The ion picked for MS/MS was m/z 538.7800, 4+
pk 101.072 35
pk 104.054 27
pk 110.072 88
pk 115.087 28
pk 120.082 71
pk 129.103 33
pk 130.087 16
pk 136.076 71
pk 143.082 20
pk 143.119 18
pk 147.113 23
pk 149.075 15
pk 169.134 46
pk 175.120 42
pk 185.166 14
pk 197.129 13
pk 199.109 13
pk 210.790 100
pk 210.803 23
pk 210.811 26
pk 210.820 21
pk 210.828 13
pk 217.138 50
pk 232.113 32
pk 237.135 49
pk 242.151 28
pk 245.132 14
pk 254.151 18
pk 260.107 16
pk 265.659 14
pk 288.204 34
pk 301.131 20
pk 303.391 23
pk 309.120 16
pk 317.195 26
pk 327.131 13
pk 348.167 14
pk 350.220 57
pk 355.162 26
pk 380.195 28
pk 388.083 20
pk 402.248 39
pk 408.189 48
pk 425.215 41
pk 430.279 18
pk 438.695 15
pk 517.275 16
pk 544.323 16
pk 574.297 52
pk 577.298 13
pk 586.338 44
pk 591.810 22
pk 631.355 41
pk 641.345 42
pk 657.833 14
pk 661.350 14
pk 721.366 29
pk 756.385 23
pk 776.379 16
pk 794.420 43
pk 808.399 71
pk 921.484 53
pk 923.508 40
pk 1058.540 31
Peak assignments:
175.12 → y1 +R
288.20 → y2 +L
402.25 → y3 +N
517.28 → y4 +D
574.30 → y5 +G
721.37 → y6 +F
808.40 → y7 +S
921.48 → y8 +L
1058.54 → y9 +H
756.39 → y13++
350.22 → b3 +IVH
641.35 → b5 +YQ
425.22 → b7-H2O++
185.17 → a2
355.16 → internal-QPE
101.07 → immonium Q
110.07 → immonium H
120.08 → immonium F
136.08 → immonium Y
Possible identities: {"IVHYQPEQVHLSFGDNLR": "very high"}
Molecular formula: C97H146N28O28
Error: +2.2 ppm
Intensity explained: 42%
Bonds covered: 11 of 17
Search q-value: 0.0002
Source protein: Purple acid phosphatase (Dmel\CG1637, Q9VZ58)
Location: 33-50
Protein's organism: Drosophila melanogaster
Termini: one end was not made by the enzyme
Order not shown by the fragments: I1-H3, Y4-Q5, P6-V9

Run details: The sample is from Drosophila melanogaster. Digestion was done with trypsin. Dissociation method: HCD.